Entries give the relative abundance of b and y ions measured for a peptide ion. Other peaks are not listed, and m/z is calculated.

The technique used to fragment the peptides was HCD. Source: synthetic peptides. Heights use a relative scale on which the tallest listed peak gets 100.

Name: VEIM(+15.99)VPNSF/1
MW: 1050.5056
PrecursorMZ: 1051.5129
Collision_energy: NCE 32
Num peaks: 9
229.118 21 b2
253.118 3 y2
342.202 44 b3
367.161 8 y3
464.214 97 y4
489.238 100 b4
563.282 20 y5
588.306 18 b5
823.402 2 y7

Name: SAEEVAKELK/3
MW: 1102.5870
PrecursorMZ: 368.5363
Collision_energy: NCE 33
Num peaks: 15
147.113 100 y1
159.076 33 b2
260.197 52 y2
288.119 4 b3
294.689 6 y5++
344.224 10 y6++
389.239 39 y3
408.745 3 y7++
417.162 4 b4
473.266 6 y8++
508.785 6 y9++
517.334 29 y4
588.372 75 y5
687.440 37 y6
816.483 25 y7

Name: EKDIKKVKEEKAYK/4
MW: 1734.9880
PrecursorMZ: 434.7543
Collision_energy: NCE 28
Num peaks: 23
147.113 14 y1
255.158 3 y4++
258.145 2 b2
310.176 4 y2
319.679 14 y5++
332.190 3 y8+++
373.172 22 b3
374.889 8 y9+++
381.213 8 y3
417.587 5 y10+++
448.248 4 y7++
455.282 100 y11+++
485.308 3 b8++
493.624 20 y12+++
497.782 11 y8++
509.308 3 y4
530.635 16 b13+++
536.322 6 y13+++
549.830 4 b9++
561.830 29 y9++
614.351 3 b5
625.877 12 y10++
767.393 3 y6

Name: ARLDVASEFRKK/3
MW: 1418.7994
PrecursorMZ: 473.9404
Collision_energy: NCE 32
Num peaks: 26
147.113 7 y1
228.146 4 b2
228.632 4 b4++
275.208 3 y2
278.166 1 b5++
289.692 9 y4++
313.685 2 b6++
341.230 2 b3
354.214 3 y5++
357.201 1 b7++
397.730 16 y6++
431.309 5 y3
433.248 7 y7++
456.257 100 b4
482.782 4 y8++
555.325 73 b5
573.307 5 b10++
578.377 30 y4
596.838 2 y10++
626.362 26 b6
637.354 20 b11++
707.420 17 y5
713.394 8 b7
794.452 42 y6
842.437 6 b8
865.489 9 y7

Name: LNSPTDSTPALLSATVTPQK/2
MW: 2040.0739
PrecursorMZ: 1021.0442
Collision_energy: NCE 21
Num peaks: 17
372.224 27 y3
473.272 27 y4
628.294 13 b6
673.388 7 y6
715.326 7 b7
816.373 33 b8
831.457 27 y8
863.965 87 y17++
907.481 73 y18++
944.541 20 y9
1097.547 7 b11
1210.631 7 b12
1225.715 100 y12
1326.763 20 y13
1413.795 20 y14
1568.817 7 b16
1669.864 13 b17